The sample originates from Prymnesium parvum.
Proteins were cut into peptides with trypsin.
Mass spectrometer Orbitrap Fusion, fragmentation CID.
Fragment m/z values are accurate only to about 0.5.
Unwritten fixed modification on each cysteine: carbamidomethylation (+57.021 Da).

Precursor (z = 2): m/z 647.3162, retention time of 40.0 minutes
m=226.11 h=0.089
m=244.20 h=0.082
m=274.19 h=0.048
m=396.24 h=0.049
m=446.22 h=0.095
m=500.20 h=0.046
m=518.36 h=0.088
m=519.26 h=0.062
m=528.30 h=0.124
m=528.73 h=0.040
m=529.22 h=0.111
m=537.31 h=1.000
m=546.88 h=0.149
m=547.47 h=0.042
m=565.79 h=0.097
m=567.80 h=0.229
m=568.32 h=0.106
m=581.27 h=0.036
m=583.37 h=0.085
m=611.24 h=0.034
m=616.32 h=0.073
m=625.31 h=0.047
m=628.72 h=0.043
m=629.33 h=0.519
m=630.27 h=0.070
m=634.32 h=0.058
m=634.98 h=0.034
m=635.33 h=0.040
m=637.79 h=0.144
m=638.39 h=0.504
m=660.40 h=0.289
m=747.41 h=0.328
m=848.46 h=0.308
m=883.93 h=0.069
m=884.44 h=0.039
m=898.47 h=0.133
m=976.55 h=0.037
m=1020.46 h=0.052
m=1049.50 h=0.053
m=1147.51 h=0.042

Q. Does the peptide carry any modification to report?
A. No, nothing to report.

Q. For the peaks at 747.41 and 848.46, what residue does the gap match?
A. The peaks are 101.05 apart, matching threonine (T) with residue mass 101.05.

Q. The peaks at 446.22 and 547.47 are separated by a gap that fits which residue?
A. The residue matching the gap of 101.25 is threonine (T), residue mass 101.05.

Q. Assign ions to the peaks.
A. [(446.22, "b4"), (528.30, "y10-H2O²⁺"), (537.31, "y10²⁺"), (547.47, "b5"), (565.79, "y11²⁺"), (616.32, "b6-H2O"), (634.32, "b6"), (638.39, "parent-H2O²⁺"), (660.40, "y6"), (747.41, "y7"), (848.46, "y8"), (976.55, "y9"), (1147.51, "b11")]

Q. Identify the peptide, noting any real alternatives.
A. YGPQTSPSSIEK
Reliability: confident

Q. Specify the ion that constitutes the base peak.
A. mz=537.31; ion=y10²⁺; description=the last 10 residues (PQTSPSSIEK), charge 2+

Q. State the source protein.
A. Glutathione peroxidase (AB1Y20_004737, A0AB34IZM6), residues 166 to 177.